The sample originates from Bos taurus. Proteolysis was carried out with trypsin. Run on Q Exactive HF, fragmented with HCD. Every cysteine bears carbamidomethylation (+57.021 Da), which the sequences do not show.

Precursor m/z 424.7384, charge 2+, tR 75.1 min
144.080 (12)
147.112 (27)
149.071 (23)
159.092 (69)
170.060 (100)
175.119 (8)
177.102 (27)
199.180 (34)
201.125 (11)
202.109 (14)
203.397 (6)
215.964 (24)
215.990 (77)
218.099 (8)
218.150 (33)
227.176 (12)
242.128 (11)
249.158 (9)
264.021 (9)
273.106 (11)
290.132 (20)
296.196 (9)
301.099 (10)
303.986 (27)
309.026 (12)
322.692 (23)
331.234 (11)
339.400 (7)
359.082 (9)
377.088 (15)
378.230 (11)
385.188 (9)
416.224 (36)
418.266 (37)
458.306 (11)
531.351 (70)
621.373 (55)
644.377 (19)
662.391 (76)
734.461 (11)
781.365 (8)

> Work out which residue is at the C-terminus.
K = lysine.

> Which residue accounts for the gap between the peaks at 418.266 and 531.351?
The step is 113.085; leucine or isoleucine (L/I) has residue mass 113.084 and matches it.

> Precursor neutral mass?
It is 847.462 Da, since (m/z − 1.00728) × 2 gives that value.

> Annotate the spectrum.
147.112 is y1; 159.092 is imm(W); 201.125 is y2-17; 218.150 is y2; 290.132 is a2; 322.692 is y6-18^2; 331.234 is y3; 416.224 is parent-17^2; 418.266 is y4; 531.351 is y5; 644.377 is y6-18; 662.391 is y6

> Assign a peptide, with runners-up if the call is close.
WMLSLAK
Match probability: 99%

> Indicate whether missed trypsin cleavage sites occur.
There are none.

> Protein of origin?
2',3'-cyclic-nucleotide 3'-phosphodiesterase (CNP, P06623), residues 359 to 365.

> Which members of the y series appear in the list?
y1, y2, y3, y4, y5 and y6.